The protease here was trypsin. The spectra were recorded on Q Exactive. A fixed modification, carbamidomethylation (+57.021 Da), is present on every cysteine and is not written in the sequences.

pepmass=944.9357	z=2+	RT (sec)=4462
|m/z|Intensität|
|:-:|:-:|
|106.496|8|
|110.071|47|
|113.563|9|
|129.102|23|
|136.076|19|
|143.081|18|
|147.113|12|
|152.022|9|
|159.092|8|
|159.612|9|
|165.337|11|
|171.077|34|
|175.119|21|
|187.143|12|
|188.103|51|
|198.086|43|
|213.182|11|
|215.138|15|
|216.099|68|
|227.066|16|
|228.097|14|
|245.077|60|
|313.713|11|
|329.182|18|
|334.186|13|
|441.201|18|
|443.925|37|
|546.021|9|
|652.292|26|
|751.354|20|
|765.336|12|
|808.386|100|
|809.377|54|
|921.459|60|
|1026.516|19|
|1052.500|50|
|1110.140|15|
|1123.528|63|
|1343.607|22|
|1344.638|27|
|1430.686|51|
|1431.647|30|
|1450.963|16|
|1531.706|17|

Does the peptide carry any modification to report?
No.

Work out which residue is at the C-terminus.
R = arginine.

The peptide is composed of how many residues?
It contains 17 residues.

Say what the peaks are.
175.119 -> y1, 652.292 -> y5, 751.354 -> y6, 808.386 -> y7, 921.459 -> y8, 1052.500 -> y9, 1123.528 -> y10, 1343.607 -> y12, 1430.686 -> y13, 1531.706 -> y14, 245.077 -> b2, 227.066 -> b2-H2O, 441.201 -> b4-H2O, 187.143 -> LT-CO internal, 188.103 -> NT-CO internal, 198.086 -> NT-H2O internal, 215.138 -> LT internal, 216.099 -> NT internal, 136.076 -> Imm-Y

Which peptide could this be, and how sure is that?
EDLTSGYAMLGVMMNTR
Match probability: 0.99

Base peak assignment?
The peak at m/z 808.386 is y7: the last 7 residues (GVMMNTR), charge 1+.

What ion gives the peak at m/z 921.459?
The signal at m/z 921.459 corresponds to y8, namely the last 8 residues (LGVMMNTR), charge 1+.

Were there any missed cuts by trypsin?
Zero missed sites.

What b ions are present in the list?
b2.